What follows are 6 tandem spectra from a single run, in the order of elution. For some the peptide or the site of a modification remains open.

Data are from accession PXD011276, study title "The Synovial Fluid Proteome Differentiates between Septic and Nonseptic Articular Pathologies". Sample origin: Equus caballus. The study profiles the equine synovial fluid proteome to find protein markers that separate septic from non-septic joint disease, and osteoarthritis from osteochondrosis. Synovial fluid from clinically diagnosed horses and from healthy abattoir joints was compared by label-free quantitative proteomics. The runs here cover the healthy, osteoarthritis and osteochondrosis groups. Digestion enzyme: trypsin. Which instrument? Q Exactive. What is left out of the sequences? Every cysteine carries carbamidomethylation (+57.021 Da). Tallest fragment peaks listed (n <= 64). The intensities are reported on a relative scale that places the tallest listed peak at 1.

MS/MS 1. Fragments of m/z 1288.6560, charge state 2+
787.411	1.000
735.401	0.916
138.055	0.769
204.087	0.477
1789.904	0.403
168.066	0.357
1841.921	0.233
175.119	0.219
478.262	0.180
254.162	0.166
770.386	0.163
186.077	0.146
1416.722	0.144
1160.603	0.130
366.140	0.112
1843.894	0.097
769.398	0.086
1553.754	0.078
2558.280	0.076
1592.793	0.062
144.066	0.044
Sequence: RPIAFSDHVHPVCLPDKETTTR (confidence 0.90)
Modifications: only the fixed ones
Share of listed intensity explained: 62%
Peak annotations: y1 (175.119) | b2 (254.162) | y4 (478.262) | y6 (735.401) | b7-H2O (769.398) | b7-NH3 (770.386) | b7 (787.411) | b10 (1160.603) | y12 (1416.722) | y15 (1789.904) | b16 (1841.921)

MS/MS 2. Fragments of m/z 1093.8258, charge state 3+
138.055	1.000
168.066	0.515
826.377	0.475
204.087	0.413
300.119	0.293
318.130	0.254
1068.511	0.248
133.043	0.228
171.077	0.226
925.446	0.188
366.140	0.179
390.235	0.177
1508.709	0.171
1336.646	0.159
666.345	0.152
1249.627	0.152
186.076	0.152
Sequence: STELCAGHLVGGVDSCQGDSGGPLVCFEKDK (confidence 0.90)
Modifications: only the fixed ones
Share of listed intensity explained: 55%
Peak annotations: immonium C(cam) (133.043) | b2-H2O (171.077) | b3-H2O (300.119) | b3 (318.130) | y3 (390.235) | y5 (666.345) | y6 (826.377) | y7 (925.446) | b10 (1068.511) | y11 (1249.627) | y12 (1336.646) | y14 (1508.709)

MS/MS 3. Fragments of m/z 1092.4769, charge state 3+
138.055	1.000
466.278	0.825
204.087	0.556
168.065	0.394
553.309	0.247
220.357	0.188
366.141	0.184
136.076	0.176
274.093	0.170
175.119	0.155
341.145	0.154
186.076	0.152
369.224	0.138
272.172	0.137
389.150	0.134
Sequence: VECYSGYSLPDQQSLM[+15.9949]TCTENGWSPPPR (confidence 0.60)
Peak annotations: immonium Y (136.076) | y1 (175.119) | y2 (272.172) | internal-PDQ (341.145) | y3 (369.224) | b3 (389.150) | y4 (466.278) | y5 (553.309)

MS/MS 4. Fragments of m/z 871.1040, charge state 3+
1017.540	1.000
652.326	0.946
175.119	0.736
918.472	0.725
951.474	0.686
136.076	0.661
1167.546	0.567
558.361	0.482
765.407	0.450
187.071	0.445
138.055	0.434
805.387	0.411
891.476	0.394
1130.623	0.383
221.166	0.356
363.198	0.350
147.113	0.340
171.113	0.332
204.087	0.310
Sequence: DRMTISTLVLGEGATDGEISTTSTR (confidence 0.90)
Modifications: none
Share of listed intensity explained: 70%
Peak annotations: internal-LG (171.113) | y1 (175.119) | internal-GE (187.071) | y3 (363.198) | y6 (652.326) | y7 (765.407) | b7 (805.387) | b8 (918.472) | y9 (951.474) | b9 (1017.540) | b10 (1130.623) | y11 (1167.546)

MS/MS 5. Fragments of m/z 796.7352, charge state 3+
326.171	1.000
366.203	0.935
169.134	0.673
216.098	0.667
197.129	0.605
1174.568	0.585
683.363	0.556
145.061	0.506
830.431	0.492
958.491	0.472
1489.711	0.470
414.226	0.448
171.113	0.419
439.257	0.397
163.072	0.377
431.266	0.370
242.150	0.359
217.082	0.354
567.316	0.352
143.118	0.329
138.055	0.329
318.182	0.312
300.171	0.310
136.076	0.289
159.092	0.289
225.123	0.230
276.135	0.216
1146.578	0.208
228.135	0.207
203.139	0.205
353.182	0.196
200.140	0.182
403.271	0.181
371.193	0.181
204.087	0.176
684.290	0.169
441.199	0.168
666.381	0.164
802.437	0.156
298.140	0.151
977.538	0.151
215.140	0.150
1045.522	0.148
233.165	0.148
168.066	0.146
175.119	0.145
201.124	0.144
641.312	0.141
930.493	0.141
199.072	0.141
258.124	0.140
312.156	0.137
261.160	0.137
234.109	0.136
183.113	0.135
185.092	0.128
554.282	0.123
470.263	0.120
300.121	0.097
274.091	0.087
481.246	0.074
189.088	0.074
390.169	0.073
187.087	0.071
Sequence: AWRPTAFQSELSDPVELQVAGS (confidence 0.99)
Modifications: none
Share of listed intensity explained: 50%
Peak annotations: y2-H2O (145.061) | immonium W (159.092) | y2 (163.072) | y3-H2O (216.098) | internal-VAG (228.135) | y3 (234.109) | b2 (258.124) | internal-SDP (300.121) | internal-DPV (312.156) | internal-PVE (326.171) | internal-ELQ-H2O (353.182) | internal-ELQ (371.193) | b3 (414.226) | internal-PVEL (439.257) | internal-DPVE (441.199) | internal-VELQ (470.263) | internal-PVELQ (567.316) | internal-PVELQV (666.381) | b6 (683.363) | y8 (802.437) | b7 (830.431) | a8 (930.493) | b8 (958.491) | b9 (1045.522) | a10 (1146.578) | b10 (1174.568) | b13 (1489.711)

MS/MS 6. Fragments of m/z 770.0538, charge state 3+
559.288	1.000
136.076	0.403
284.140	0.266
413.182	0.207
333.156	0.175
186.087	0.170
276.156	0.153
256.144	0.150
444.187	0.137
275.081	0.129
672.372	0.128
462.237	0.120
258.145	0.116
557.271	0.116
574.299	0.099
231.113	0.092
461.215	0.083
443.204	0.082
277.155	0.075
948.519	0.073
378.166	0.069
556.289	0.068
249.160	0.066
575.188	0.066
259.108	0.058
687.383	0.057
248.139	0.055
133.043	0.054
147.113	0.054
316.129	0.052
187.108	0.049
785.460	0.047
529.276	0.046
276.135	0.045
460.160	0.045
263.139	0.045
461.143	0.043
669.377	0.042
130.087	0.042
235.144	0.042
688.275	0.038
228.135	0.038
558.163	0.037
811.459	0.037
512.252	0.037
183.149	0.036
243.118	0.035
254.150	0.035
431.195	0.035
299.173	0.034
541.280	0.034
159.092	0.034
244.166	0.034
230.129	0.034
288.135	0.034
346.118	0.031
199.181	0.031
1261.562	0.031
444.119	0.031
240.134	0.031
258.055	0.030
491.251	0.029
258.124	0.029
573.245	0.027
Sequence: QFGQILNCNADVYLIPWEK (confidence 0.99)
Modifications: only the fixed ones
Share of listed intensity explained: 86%
Peak annotations: y1-NH3 (130.087) | immonium C(cam) (133.043) | immonium Y (136.076) | y1 (147.113) | immonium W (159.092) | internal-GQ (186.087) | internal-LN (228.135) | internal-VY-CO (235.144) | a2 (248.139) | internal-YL-CO (249.160) | internal-PW-CO (256.144) | b2-H2O (258.124) | y2-H2O (258.145) | b2-NH3 (259.108) | internal-VY (263.139) | internal-NC (275.081) | b2 (276.135) | y2 (276.156) | internal-YL (277.155) | internal-PW (284.140) | internal-GQI (299.173) | b3-NH3 (316.129) | b3 (333.156) | internal-CNA (346.118) | internal-DVY (378.166) | internal-PWE (413.182) | b4-H2O (443.204) | b4-NH3 (444.187) | internal-NCNA (460.160) | internal-CNAD (461.143) | b4 (461.215) | y3 (462.237) | internal-DVYL (491.251) | y4-H2O (541.280) | b5-H2O (556.289) | b5-NH3 (557.271) | y4 (559.288) | b5 (574.299) | b6-H2O (669.377) | y5 (672.372) | b6 (687.383) | y6 (785.460) | y7 (948.519) | b11 (1261.562)